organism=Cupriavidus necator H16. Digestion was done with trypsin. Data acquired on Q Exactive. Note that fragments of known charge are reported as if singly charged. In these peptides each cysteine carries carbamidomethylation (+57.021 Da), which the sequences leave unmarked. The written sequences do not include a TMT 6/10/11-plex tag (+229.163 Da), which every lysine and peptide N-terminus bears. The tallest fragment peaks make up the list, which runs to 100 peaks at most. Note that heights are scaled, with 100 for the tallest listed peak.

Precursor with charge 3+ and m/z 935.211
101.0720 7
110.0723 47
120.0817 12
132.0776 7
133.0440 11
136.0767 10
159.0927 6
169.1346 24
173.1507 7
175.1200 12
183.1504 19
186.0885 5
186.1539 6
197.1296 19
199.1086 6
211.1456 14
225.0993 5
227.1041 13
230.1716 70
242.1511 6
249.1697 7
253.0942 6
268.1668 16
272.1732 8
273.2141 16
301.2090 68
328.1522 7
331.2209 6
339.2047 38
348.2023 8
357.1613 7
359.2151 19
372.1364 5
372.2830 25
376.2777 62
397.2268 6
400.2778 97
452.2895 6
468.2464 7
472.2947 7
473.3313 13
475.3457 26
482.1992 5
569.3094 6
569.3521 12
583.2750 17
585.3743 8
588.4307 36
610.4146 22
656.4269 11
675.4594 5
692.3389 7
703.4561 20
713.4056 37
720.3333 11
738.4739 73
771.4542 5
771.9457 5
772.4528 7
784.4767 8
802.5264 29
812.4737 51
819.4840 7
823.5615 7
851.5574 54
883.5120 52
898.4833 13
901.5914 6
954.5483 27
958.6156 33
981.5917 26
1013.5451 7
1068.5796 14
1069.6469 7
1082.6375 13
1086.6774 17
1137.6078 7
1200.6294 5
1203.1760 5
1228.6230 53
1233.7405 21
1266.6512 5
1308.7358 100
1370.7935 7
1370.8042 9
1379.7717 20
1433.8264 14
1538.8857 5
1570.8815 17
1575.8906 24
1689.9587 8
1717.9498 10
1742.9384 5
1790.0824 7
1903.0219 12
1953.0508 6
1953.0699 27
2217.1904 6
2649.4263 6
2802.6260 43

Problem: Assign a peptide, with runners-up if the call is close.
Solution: AVPIQIPLGAEDHFQGVVDLVK (almost certain)

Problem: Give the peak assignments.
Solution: imm(Q) (101.0720), imm(H) (110.0723), imm(F) (120.0817), internal VP-28 (169.1346), internal PI-28 (183.1504), internal QG (186.0885), internal VP (197.1296), internal PI (211.1456), internal DH-28 (225.0993), tag ion (230.1716), internal IQ (242.1511), internal DH (253.0942), internal PLG (268.1668), a1 (273.2141), b1 (301.2090), internal PIQ (339.2047), a2 (372.2830), y1 (376.2777), b2 (400.2778), internal PIQI (452.2895), internal PLGAE (468.2464), y2 (475.3457), internal PLGAED (583.2750), y3 (588.4307), b4 (610.4146), y4 (703.4561), b5 (738.4739), y5 (802.5264), a6 (823.5615), b6 (851.5574), y6 (901.5914), y7 (958.6156), y8-17 (1069.6469), y8 (1086.6774), y9 (1233.7405), y10 (1370.8042), b12 (1433.8264), b13 (1570.8815), a14 (1689.9587), b14 (1717.9498), y14 (1742.9384), b16 (1903.0219), y16 (1953.0699)